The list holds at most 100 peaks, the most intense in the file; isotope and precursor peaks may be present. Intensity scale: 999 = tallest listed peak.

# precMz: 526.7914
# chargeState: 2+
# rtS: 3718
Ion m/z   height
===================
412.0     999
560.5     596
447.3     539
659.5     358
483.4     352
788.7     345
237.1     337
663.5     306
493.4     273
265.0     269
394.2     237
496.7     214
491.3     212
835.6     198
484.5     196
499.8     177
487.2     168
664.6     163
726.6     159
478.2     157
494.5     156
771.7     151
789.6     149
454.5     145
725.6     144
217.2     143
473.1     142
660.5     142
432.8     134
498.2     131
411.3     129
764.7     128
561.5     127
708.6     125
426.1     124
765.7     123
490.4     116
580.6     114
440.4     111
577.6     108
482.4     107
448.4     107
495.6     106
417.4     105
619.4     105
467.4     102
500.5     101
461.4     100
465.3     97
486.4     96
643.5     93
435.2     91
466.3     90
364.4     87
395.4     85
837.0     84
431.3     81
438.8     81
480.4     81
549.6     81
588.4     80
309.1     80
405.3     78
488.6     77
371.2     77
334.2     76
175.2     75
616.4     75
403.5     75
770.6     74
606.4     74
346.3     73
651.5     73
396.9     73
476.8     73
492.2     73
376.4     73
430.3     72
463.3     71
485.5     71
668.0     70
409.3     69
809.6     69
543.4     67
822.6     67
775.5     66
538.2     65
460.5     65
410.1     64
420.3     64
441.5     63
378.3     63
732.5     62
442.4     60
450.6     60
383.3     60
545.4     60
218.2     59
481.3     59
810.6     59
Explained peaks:
175.2	y1
346.3	y2
447.3	y3
560.5	y4
659.5	y5
788.7	y6
394.2	b3
493.4	b4
606.4	b5
430.3	y3-NH3
543.4	y4-NH3
770.6	y6-H2O
588.4	b5-H2O
395.4	b3 13C
448.4	y3 13C
561.5	y4 13C
660.5	y5 13C
789.6	y6 13C
Best hit: TYEVLTK(carb)R
P(correct): 0.90
Could also be: none
Error: +1.9 ppm
Intensity explained: 26%
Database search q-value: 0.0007

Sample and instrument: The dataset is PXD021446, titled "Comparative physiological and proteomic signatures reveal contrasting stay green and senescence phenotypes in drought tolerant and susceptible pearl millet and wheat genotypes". Species listed for the study: Triticum aestivum and [Pennisetum] glaucum subsp. monodii. The sample: extract: total protein, SDS-PAGE pre-fractionated, in-gel tryptic digest. Digested with trypsin. Instrument and fragmentation method: LTQ Orbitrap Elite, CID. Fragment masses are of low resolution, good to about 0.5 m/z.